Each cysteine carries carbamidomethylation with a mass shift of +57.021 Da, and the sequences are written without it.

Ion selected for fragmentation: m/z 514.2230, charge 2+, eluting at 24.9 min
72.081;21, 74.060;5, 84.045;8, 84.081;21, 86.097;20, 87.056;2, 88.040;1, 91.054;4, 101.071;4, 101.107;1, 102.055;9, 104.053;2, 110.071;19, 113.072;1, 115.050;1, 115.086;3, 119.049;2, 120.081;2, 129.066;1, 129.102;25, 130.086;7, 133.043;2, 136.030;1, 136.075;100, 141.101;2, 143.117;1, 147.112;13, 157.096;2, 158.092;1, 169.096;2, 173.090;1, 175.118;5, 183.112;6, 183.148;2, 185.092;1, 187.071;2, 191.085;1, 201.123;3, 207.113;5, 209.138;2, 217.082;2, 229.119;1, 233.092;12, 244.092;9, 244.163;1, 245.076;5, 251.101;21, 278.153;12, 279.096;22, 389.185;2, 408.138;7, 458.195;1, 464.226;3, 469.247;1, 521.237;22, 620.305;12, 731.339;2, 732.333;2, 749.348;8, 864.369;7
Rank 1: YDEVGGEMK
Estimated probability: 0.99
Elemental formula: C43H66N10O17S | Theoretical neutral mass: 1026.4328 Da | Mass error: -1.3 ppm | Bond coverage: 6 of 8 | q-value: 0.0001 | Protein match: Tr-type G domain-containing protein (PANT1444_LOCUS10410, A0A7S0ELL7) | Location: 176-184 | Neutral mass: 1026.431 Da
Labelled peaks:
72.081;21 = V immonium, 74.060;5 = ?, 84.045;8 = E-18 immonium, 84.081;21 = K-17 immonium, 86.097;20 = ?, 87.056;2 = GG-28 internal, 88.040;1 = D immonium, 91.054;4 = ?, 101.071;4 = ?, 101.107;1 = K immonium, 102.055;9 = E immonium, 104.053;2 = M immonium, 110.071;19 = ?, 113.072;1 = ?, 115.050;1 = GG internal, 115.086;3 = ?, 119.049;2 = ?, 120.081;2 = ?, 129.066;1 = ?, 129.102;25 = y(1)-18, 130.086;7 = y(1)-17, 133.043;2 = ?, 136.030;1 = ?, 136.075;100 = Y immonium, 141.101;2 = ?, 143.117;1 = ?, 147.112;13 = y(1), 157.096;2 = VG internal, 158.092;1 = ?, 169.096;2 = ?, 173.090;1 = ?, 175.118;5 = ?, 183.112;6 = ?, 183.148;2 = ?, 185.092;1 = ?, 187.071;2 = GE internal, 191.085;1 = ?, 201.123;3 = EV-28 internal, 207.113;5 = ?, 209.138;2 = ?, 217.082;2 = DE-28 internal, 229.119;1 = EV internal, 233.092;12 = ?, 244.092;9 = GGE internal, 244.163;1 = ?, 245.076;5 = DE internal, 251.101;21 = a(2), 278.153;12 = y(2), 279.096;22 = b(2), 389.185;2 = y(3)-18, 408.138;7 = b(3), 458.195;1 = ?, 464.226;3 = ?, 469.247;1 = ?, 521.237;22 = y(5), 620.305;12 = y(6), 731.339;2 = y(7)-18, 732.333;2 = ?, 749.348;8 = y(7), 864.369;7 = y(8)

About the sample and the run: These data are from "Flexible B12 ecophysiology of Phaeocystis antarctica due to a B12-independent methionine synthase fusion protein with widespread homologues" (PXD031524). Species of origin: Phaeocystis antarctica. Tryptic digests of culture proteins; trap and C18 reverse-phase nano-LC (140 min gradient) on a Q Exactive Orbitrap, data-dependent top-10 MS2, label-free. Cleavage enzyme: trypsin. Spectrometer: Q Exactive.